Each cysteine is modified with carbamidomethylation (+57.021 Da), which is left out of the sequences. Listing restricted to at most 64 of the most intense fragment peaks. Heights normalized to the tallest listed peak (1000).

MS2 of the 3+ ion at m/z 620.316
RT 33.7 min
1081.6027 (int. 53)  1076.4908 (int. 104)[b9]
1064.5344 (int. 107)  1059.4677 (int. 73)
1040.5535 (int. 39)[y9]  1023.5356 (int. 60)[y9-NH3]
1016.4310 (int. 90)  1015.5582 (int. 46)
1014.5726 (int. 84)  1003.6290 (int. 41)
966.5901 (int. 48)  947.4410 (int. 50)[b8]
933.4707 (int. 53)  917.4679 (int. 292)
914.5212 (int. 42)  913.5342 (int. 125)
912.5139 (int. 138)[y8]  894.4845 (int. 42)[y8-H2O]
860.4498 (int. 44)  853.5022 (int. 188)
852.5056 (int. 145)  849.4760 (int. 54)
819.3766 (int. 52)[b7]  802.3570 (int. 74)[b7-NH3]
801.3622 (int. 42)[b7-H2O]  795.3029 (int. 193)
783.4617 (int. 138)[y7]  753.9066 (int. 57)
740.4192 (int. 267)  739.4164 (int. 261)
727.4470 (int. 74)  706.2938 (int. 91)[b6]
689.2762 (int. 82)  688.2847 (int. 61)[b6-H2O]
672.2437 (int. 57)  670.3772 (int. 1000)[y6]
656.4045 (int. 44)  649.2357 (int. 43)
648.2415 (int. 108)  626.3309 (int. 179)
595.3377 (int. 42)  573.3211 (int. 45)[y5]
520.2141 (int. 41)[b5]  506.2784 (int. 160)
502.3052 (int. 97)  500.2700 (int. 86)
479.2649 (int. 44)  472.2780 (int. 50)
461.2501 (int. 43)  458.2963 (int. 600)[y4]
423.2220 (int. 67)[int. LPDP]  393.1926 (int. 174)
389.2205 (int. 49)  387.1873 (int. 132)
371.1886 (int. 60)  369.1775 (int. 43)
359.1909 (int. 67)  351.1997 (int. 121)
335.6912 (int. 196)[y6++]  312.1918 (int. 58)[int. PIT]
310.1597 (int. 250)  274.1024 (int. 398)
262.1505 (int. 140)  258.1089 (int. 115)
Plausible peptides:
- FGNNSWLQELPDPITK - 0.99
Chemical formula: C85H127N21O26
Monoisotopic mass: 1857.9261 Da
Share of listed intensity explained: 37%
Backbone bonds with an ion: 8 of 15
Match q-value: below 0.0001
Another precursor seems to contribute: TGDLLLFQFGK/2 at m/z 619.84, with b3 at 274.1024; y3 at 351.1997; b4 at 387.1873; b5 at 500.2700; y5 at 626.3309; y6 at 739.4164

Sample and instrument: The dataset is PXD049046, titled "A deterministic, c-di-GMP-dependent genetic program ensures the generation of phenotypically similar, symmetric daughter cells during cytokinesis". Organism of origin: Myxococcus xanthus. Sample conditions: material: cells; treatment: biotin 100 µM and cephalexin 35 µg/ml; time: 4 h; medium: 1% CTT liquid medium; extract: streptavidin enrichment of biotinylated proteins, on-bead tryptic digest. Digest: trypsin. Fragmentation: HCD; instrument: Orbitrap Exploris 480.